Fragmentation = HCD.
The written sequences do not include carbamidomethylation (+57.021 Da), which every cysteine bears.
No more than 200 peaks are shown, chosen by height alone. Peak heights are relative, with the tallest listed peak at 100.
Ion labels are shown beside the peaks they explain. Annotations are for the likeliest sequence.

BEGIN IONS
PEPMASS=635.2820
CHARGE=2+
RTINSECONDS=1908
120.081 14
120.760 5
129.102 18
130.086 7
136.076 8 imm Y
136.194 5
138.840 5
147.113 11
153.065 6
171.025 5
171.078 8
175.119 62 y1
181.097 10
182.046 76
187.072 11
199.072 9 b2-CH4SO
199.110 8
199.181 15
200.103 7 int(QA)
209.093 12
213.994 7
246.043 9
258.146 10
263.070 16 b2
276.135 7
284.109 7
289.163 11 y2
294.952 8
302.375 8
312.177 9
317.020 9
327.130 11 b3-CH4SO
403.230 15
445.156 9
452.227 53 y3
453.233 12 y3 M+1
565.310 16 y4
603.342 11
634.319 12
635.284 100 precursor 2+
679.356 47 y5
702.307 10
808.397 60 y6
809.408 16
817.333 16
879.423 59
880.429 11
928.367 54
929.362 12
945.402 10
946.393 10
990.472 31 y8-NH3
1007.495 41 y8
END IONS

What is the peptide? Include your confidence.
DM(ox)QAENIYNR, 99%